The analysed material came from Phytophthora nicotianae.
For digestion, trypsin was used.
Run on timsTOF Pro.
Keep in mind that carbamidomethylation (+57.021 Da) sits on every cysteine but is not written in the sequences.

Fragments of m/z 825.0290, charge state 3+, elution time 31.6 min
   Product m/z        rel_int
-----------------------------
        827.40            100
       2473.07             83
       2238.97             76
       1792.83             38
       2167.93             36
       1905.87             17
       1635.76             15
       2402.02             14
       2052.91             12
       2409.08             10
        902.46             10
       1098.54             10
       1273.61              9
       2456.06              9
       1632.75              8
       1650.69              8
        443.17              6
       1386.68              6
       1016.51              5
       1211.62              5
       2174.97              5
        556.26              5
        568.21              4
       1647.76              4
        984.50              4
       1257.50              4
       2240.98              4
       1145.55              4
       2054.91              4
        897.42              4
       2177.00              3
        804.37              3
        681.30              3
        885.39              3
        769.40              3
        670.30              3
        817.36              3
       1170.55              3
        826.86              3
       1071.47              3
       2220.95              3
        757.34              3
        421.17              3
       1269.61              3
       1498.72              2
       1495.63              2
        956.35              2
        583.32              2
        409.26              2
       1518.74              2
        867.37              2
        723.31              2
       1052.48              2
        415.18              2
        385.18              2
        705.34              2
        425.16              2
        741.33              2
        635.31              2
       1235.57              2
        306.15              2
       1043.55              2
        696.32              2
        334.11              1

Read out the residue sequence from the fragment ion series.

The precursor m/z of 825.0290 at charge 3+ translates to a neutral mass of 2472.065 Da.

Start at 19.018 (water plus a proton) and follow the y series from the C-terminus:
y? 902.46: +883.44 = an open gap
y? 1016.51: +114.05 = N
y? 1145.55: +129.04 = E
y? 1273.61: +128.06 = a gap, perhaps Q, or A + G
y? 1386.68: +113.07 = L/I
y? 1632.75: +246.07 = a gap, perhaps D + M
y? 1905.87: +273.12 = a gap, perhaps C(+57.02) + L/I, or S + W
y? 2052.91: +147.04 = M(+15.99)
y? 2167.93: +115.02 = D
y? 2238.97: +71.04 = A
y? 2402.02: +163.05 = Y
From the final y ion to the full peptide (MH+): 71.05 = A

b-ion series, N-terminus onward, starting at 1.007 (a proton):
b? 306.15: +305.14 = an open gap
b? 421.17: +115.02 = D
b? 568.21: +147.04 = M(+15.99)
b? 681.30: +113.09 = L/I
b? 956.35: +275.05 = a gap, perhaps C(+57.02) + D
b? 1257.50: +301.15 = an open gap

Given the precursor mass, the b ion at 681.30 and the y ion at 1632.75 break bonds that are 160.03 apart: C(+57.02)
Given the precursor mass, the b ion at 956.35 and the y ion at 1632.75 break bonds that are 115.02 apart: D
Given the precursor mass, the b ion at 956.35 and the y ion at 1386.68 break bonds that are 131.05 apart: M
Given the precursor mass, the b ion at 1257.50 and the y ion at 1273.61 break bonds that are 57.03 apart: G
Given the precursor mass, the b ion at 1257.50 and the y ion at 1145.55 break bonds that are 71.03 apart: A

Partial sequence: AYADM[+15.9949]LCDMLGAEN<883.44>. L stands for leucine or isoleucine, which have the same mass.

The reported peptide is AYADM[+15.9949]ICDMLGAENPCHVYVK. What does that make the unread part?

883.44 = PC[+57.0215]HVYVK (calculated 883.437)
Its calculated mass is 2472.058 Da, and the precursor gives 2472.065.

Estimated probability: 99%
Marked peaks: 306.15 b3; 334.11 internal ADM[+15.9949]; 421.17 b4; 568.21 b5; 681.30 b6; 723.31 y18 3+; 902.46 y7; 956.35 b8; 1016.51 y8; 1145.55 y9; 1257.50 b11; 1273.61 y11; 1386.68 y12; 1632.75 y14; 1650.69 b15-H2O; 1905.87 y16; 2052.91 y17; 2167.93 y18; 2174.97 y19-CH4SO; 2220.95 y19-H2O; 2238.97 y19; 2402.02 y20; 2473.07 precursor